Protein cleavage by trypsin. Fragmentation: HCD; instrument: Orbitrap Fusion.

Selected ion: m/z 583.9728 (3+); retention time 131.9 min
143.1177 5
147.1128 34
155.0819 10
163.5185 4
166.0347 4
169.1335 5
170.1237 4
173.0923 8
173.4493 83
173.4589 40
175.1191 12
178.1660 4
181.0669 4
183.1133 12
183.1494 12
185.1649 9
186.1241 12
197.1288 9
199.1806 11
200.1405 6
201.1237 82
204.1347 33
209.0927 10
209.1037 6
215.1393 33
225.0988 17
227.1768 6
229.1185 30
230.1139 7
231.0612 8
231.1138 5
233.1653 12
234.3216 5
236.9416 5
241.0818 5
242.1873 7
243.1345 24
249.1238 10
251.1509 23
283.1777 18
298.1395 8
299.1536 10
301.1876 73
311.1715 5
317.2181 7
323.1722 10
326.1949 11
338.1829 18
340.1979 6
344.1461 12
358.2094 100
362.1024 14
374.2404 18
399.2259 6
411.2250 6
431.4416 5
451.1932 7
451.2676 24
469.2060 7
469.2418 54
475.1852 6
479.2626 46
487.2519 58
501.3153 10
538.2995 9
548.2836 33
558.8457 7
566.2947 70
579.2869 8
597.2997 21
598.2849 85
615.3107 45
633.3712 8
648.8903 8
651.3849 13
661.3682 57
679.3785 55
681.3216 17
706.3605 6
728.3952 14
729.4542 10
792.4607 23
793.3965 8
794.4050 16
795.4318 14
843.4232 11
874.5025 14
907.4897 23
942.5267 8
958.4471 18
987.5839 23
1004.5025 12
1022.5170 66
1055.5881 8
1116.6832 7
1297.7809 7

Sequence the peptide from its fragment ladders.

The precursor sits at m/z 583.9728 with charge 3+, so the neutral mass is 1748.897 Da.

The y series goes from the C-terminus, and its starting value is water plus a proton (19.018):
y1 147.1128: +128.0950 = K
y2 204.1347: +57.0219 = G
y3 301.1876: +97.0529 = P
y4 358.2094: +57.0218 = G
y5 487.2519: +129.0425 = E
y6 615.3107: +128.0588 = Q
y7 728.3952: +113.0845 = L/I
y8 843.4232: +115.0280 = D
y9 958.4471: +115.0239 = D
The gap from the last y ion to the whole peptide (MH+) is 791.46, which corresponds to an unassigned stretch

The b ladder begins at 1.007 (a proton) and is read from the N-terminus:
b2 229.1185: +228.1112 = a gap, perhaps D + L/I, or E + V, or M + P
b4 479.2626: +250.1441 = a gap, perhaps H + L/I
b5 566.2947: +87.0321 = S
b6 679.3785: +113.0838 = L/I
b7 792.4607: +113.0822 = L/I
b8 907.4897: +115.0290 = D
b9 1022.5170: +115.0273 = D

Reading, N- to C-terminus: {228.1112}{250.1441}SLLDDLQEGPGK (unresolved stretches are given as masses). L is written for L/I.

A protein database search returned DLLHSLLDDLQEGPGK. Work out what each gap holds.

DL weighs 228.111, for the gap of 228.1112.
LH weighs 250.143, for the gap of 250.1441.
Whole peptide: calculated 1748.894 Da, measured 1748.897.

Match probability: 99%
What each peak is:
ion	m/z
y1	147.1128
int. GP	155.0819
y2-H2O	186.1241
int. LL-CO	199.1806
a2	201.1237
y2	204.1347
int. HS	225.0988
int. LL	227.1768
b2	229.1185
int. DD	231.0612
int. LH	251.1509
y3-H2O	283.1777
y6-H2O++	299.1536
y3	301.1876
int. LHS	338.1829
y4-H2O	340.1979
int. LDD	344.1461
y4	358.2094
a4	451.2676
y5-H2O	469.2418
b4	479.2626
y5	487.2519
a5	538.2995
b5-H2O	548.2836
b5	566.2947
y6-H2O	597.2997
y6-NH3	598.2849
y6	615.3107
a6	651.3849
b6-H2O	661.3682
b6	679.3785
y7	728.3952
b7	792.4607
b15-H2O++	793.3965
y8	843.4232
b8	907.4897
y9	958.4471
b9-H2O	1004.5025
b9	1022.5170